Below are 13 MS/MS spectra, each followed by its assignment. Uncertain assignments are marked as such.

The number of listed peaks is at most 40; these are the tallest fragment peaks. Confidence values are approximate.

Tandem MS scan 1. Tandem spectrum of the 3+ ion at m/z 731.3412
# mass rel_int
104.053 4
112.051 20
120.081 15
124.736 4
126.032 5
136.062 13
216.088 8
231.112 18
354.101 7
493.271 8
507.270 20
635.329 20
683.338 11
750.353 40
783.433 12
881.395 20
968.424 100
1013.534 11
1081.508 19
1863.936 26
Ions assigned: {"imm(M)": 104.05, "imm(F)": 120.08, "b2-H3PO4": 231.11, "y4": 507.27, "y5": 635.33, "y6": 750.35, "y7": 881.40, "y8": 968.42, "b9-H3PO4": 1013.53, "y9": 1081.51, "y16": 1863.94}
Putative IDs: {"FT[Phospho]PTDKDLLLSMDQGQFR": 0.85}
Explained intensity: 77%

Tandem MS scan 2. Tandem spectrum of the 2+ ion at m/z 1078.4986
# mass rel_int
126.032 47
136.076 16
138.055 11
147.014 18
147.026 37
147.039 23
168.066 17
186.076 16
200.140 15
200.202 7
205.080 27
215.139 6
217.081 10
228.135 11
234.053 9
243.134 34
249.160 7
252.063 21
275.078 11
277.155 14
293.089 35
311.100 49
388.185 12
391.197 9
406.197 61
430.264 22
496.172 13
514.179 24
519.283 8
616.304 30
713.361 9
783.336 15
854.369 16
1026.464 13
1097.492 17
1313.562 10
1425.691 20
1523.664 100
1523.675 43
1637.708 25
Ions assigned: {"imm(Y)": 136.08, "a2": 215.14, "b2": 243.13, "b3-H2O": 388.19, "internal YIN": 391.20, "b3": 406.20, "y4": 430.26, "b4": 519.28, "b5-NH3": 616.30, "b6-NH3": 713.36, "y7": 783.34, "y8": 854.37, "y10": 1026.46, "y11": 1097.49, "y15-H3PO4": 1425.69, "y15": 1523.68, "y16": 1637.71}
Putative IDs: {"ELYINPNSQATAAGDT[Phospho]PSVK": 0.85}
Explained intensity: 40%

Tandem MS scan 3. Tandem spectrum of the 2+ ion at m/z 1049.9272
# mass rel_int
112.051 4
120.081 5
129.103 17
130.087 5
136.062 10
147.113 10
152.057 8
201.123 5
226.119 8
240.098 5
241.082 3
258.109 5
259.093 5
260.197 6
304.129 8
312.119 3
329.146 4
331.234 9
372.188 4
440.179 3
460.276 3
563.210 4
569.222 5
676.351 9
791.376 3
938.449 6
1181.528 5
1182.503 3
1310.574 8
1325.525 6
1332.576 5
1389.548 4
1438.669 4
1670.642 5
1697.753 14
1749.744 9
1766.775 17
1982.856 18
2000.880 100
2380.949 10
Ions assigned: {"imm(F)": 120.08, "y1-H2O": 129.10, "y1-NH3": 130.09, "y1": 147.11, "y2": 260.20, "b3-H3PO4": 304.13, "y3": 331.23, "internal KEN": 372.19, "y4": 460.28, "b6-H3PO4": 563.21, "y6": 676.35, "y7": 791.38, "y8": 938.45, "y10": 1181.53, "y11": 1310.57, "b12-H3PO4": 1325.53, "y12": 1438.67, "b15-H3PO4": 1670.64, "y15": 1697.75, "y16-H3PO4": 1766.78}
Putative IDs: {"SFS[Phospho]SGDKENEFDSEEALK": 0.70, "S[Phospho]FSSGDKENEFDSEEALK": 0.25}
Localization is not certain.

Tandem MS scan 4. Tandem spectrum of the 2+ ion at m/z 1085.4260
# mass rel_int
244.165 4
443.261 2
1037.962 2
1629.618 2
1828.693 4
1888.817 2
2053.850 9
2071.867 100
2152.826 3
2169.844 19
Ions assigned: {"y2": 244.17, "y4": 443.26, "b14-H3PO4": 1629.62, "b16-H3PO4": 1828.69, "y16": 1888.82, "precursor": 2169.84}
Putative IDs: {"NS[Phospho]AEREVEEDEEDDQAPK": 0.60}

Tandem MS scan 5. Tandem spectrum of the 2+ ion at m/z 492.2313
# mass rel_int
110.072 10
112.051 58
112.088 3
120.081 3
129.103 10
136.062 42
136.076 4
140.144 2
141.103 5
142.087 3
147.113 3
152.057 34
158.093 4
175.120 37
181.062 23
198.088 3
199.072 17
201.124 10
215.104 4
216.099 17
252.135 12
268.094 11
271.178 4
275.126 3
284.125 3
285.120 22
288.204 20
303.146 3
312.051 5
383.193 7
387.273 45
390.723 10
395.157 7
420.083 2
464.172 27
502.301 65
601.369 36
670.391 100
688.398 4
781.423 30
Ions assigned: {"imm(R-NH3)": 112.09, "y1-NH3": 158.09, "y1": 175.12, "b2-H2O": 198.09, "b2-NH3": 199.07, "internal VD": 215.10, "b2": 216.10, "y2-NH3": 271.18, "b3-H3PO4": 285.12, "y2": 288.20, "y3": 387.27, "y4": 502.30, "y5": 601.37, "y6-H3PO4": 670.39}
Putative IDs: {"SQS[Phospho]VDVIR": 0.99}
Explained intensity: 53%

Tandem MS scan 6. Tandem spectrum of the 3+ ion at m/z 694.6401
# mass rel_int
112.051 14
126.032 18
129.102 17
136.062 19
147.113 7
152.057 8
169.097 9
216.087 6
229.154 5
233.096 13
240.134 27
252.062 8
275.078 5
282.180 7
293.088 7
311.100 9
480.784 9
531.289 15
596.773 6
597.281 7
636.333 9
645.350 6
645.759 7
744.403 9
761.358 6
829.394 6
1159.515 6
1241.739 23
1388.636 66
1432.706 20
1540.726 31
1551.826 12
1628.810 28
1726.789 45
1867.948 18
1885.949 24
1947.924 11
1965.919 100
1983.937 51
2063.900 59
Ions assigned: {"y1-H2O": 129.10, "y1": 147.11, "b2-H2O": 240.13, "y5": 531.29, "y11-H2O(2+)": 596.77, "y7": 744.40, "y15(2+)": 829.39, "y16-H3PO4": 1726.79}
Putative IDs: {"EKS[Phospho]FGSRGS[Phospho]LENVANQAK": 0.50, "EKS[Phospho]FGS[Phospho]RGSLENVANQAK": 0.30, "EKSFGS[Phospho]RGS[Phospho]LENVANQAK": 0.05}
Localization is not certain.

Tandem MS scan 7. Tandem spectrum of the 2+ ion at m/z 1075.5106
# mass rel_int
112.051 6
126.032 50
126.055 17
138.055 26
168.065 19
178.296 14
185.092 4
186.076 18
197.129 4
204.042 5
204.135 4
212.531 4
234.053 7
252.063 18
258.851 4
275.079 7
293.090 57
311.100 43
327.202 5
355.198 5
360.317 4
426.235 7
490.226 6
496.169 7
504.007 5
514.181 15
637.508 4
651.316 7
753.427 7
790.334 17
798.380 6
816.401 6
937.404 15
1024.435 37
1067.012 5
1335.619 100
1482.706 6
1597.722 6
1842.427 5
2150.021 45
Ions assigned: {"y2": 204.14, "a4": 327.20, "b4": 355.20, "b5": 426.24, "y5": 490.23, "b7-NH3": 651.32, "y8": 790.33, "b8-NH3": 798.38, "y9": 937.40, "y10": 1024.44, "y13": 1335.62, "precursor": 2150.02}
Putative IDs: {"APSVAQNFPTLSFGQDGNDGK": 0.90}
Explained intensity: 41%

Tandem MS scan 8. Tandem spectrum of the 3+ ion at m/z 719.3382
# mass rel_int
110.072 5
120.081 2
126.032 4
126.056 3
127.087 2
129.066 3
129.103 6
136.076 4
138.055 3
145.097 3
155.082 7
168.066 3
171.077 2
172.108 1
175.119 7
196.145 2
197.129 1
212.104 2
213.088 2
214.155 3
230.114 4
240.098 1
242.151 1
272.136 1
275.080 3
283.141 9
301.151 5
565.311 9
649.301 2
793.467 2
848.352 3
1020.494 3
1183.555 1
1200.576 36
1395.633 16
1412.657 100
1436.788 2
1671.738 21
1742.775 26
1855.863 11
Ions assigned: {"internal AG": 129.07, "imm(Y)": 136.08, "a2": 145.10, "b2-H2O": 155.08, "y1": 175.12, "internal TQ-H2O": 212.10, "internal DP": 213.09, "internal QL-CO": 214.16, "internal TQ": 230.11, "internal QL": 242.15, "y2-NH3": 272.14, "b3-H2O": 283.14, "b3": 301.15, "y4": 565.31, "y10-H2O(2+)": 649.30, "y8-NH3": 1020.49, "y9-NH3": 1183.56, "y9": 1200.58, "y11-NH3": 1395.63, "y11": 1412.66, "y14": 1671.74, "y15": 1742.78, "y16": 1855.86}
Putative IDs: {"ATQLAGSDPDYSNRDLYNR": 0.90}
Explained intensity: 86%

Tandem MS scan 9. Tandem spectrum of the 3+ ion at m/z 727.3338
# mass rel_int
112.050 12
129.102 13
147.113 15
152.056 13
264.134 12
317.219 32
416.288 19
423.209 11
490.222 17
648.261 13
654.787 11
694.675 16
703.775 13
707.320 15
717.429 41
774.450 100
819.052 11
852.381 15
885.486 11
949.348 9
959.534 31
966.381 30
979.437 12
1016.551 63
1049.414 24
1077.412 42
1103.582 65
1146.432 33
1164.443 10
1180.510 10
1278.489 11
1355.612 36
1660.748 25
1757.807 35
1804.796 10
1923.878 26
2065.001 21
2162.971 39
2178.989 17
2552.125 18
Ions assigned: {"y1-H2O": 129.10, "y1": 147.11, "y3": 317.22, "y4": 416.29, "b3": 423.21, "b9-H3PO4(2+)": 490.22, "b13-H3PO4(2+)": 654.79, "precursor-H3PO4(3+)": 694.68, "b13(2+)": 703.78, "b6-H3PO4": 707.32, "y7": 717.43, "y8": 774.45, "y9-NH3": 885.49, "b8": 949.35, "y10": 959.53, "b9-H3PO4": 979.44, "y11": 1016.55, "a9": 1049.41, "b9": 1077.41, "y12": 1103.58, "b10-H2O": 1146.43, "b10": 1164.44, "b12-H3PO4": 1180.51, "b12": 1278.49}
Putative IDs: {"[Acetyl]-SHRNS[Phospho]TSGQSGGQGPGFVGIK": 0.50, "[Acetyl]-SHRNSTS[Phospho]GQSGGQGPGFVGIK": 0.25, "[Acetyl]-SHRNST[Phospho]SGQSGGQGPGFVGIK": 0.20}
Localization is not certain.

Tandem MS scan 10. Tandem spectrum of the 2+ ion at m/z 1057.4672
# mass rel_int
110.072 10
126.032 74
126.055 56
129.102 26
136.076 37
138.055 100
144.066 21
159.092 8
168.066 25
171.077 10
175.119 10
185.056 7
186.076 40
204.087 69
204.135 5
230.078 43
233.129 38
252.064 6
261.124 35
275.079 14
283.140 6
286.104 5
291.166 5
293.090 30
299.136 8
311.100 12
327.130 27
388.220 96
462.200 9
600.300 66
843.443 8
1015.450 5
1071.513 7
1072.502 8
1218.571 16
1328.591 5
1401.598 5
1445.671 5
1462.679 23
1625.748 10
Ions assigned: {"y1-H2O": 129.10, "imm(Y)": 136.08, "imm(W)": 159.09, "y2": 204.14, "b2": 230.08, "y3": 291.17, "a3": 299.14, "b3": 327.13, "y4": 388.22, "y6": 600.30, "y10": 1071.51, "y11": 1218.57}
Putative IDs: {"DNPYYGWFNDNKPDPSGK": 0.90}
Explained intensity: 35%

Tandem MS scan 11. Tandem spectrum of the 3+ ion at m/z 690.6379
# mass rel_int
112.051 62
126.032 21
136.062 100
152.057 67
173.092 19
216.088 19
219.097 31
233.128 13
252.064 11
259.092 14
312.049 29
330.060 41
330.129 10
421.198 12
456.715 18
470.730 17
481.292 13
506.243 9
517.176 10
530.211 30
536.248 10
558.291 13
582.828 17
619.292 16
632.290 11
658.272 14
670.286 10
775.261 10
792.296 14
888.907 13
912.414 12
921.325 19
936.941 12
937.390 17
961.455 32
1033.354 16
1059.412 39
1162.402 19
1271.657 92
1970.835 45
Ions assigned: {"b8(2+)": 470.73, "b9(2+)": 506.24, "y9(2+)": 530.21, "y4": 536.25, "y5-H3PO4": 619.29, "y16(2+)": 937.39, "y9": 1059.41, "y17": 1970.84}
Putative IDs: {"VPYSDIHQAPSSAT[Phospho]TMER": 0.65, "VPYSDIHQAPSS[Phospho]ATTMER": 0.15, "VPYSDIHQAPS[Phospho]SATTMER": 0.05}
Localization is not certain.

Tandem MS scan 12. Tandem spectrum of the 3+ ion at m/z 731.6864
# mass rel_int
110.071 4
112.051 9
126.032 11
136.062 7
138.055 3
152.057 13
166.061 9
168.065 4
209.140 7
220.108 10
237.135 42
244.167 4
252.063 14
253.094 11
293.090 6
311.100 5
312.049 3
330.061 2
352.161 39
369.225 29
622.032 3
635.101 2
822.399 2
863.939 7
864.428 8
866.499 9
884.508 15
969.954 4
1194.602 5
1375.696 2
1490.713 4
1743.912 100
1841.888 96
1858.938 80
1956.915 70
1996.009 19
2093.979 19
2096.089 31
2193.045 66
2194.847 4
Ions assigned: {"imm(H)": 110.07, "a2": 209.14, "b2": 237.14, "internal HD": 253.09, "b3": 352.16, "y3": 369.23, "y15(2+)": 822.40, "y18-H2O(2+)": 969.95, "y17-H3PO4": 1743.91, "y17": 1841.89, "y18-H3PO4": 1858.94, "y18": 1956.92, "y19-H3PO4": 1996.01, "y19": 2093.98, "precursor": 2193.05}
Putative IDs: {"VHDPTTTSRPVSGPPQS[Phospho]PPR": 0.55, "VHDPTTTSRPVS[Phospho]GPPQSPPR": 0.30}
Localization is not certain.

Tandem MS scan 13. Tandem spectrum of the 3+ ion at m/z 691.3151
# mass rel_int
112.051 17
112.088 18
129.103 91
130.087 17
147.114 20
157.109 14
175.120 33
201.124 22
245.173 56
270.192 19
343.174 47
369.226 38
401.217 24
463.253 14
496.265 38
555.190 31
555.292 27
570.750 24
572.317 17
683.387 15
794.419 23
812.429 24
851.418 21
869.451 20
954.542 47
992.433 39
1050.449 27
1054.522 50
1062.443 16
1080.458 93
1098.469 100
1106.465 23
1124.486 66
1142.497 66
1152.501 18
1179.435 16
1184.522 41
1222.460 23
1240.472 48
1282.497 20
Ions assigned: {"imm(R-NH3)": 112.09, "y1-H2O": 129.10, "y1-NH3": 130.09, "y1": 147.11, "b2": 270.19, "y4": 463.25, "b5-H3PO4": 555.29, "b6-H3PO4": 683.39, "b7-H3PO4": 812.43, "b8-H3PO4": 869.45, "y9": 992.43}
Putative IDs: {"RLS[Phospho]SEKEGIGENNDNTTK": 0.45, "RLSS[Phospho]EKEGIGENNDNTTK": 0.40}
Localization is not certain.

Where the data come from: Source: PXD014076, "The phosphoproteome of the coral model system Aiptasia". The sample material stems from Exaiptasia diaphana. The proteins were cleaved with trypsin. Fragment peaks have been charge-reduced to 1+ wherever their charge could be determined.